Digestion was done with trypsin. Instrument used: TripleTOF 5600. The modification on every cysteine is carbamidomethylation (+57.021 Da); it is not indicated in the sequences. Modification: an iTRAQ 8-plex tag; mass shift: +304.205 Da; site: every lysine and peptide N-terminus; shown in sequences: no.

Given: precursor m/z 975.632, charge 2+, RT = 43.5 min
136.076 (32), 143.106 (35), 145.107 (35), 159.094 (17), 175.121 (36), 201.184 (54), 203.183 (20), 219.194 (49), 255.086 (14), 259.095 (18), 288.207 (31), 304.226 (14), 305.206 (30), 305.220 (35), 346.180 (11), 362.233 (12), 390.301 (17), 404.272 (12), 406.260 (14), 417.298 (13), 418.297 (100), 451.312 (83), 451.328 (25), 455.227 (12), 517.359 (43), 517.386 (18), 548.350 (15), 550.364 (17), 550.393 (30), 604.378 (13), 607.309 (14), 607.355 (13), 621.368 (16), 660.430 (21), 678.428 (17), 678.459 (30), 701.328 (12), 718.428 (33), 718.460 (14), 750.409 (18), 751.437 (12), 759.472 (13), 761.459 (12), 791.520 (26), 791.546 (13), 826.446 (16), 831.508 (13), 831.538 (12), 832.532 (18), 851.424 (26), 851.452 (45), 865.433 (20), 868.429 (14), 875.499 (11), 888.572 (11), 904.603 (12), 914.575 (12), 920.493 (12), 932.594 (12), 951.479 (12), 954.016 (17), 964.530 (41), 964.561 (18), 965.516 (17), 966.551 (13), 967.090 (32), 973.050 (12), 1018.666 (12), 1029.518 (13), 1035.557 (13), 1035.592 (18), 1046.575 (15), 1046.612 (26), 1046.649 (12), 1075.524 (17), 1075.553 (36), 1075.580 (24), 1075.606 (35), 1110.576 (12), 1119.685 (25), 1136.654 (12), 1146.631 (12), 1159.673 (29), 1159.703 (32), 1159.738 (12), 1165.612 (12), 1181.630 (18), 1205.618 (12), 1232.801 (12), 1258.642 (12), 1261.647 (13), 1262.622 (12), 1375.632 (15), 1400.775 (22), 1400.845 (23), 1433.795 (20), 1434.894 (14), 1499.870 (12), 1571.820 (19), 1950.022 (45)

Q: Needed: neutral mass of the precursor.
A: The expression (m/z − 1.00728) × 2 evaluates to 1949.249 Da.

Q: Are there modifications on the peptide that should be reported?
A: No, none to report.

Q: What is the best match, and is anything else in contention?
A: LVSNLTNIIQVK
Estimated confidence: very strong

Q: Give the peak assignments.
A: {"y1": 451.31, "y2": 550.39, "y4": 791.52, "y5": 904.60, "y6": 1018.67, "y7": 1119.69, "y8": 1232.80, "b1": 418.30, "b2": 517.36, "b4": 718.43, "b5": 831.54, "b7": 1046.61, "b8": 1159.70, "b10": 1400.85, "y3-H2O": 660.43, "b6-H2O": 914.58, "a1": 390.30, "parent-NH3(2+)": 967.09}
Likely co-fragmented peptide: TSGGPFIATSYDYDAPIDEYGIIR (3+), giving y1 175.12, y5 621.37, y6 750.41, b6 851.45, y9 1075.58, y11 1261.65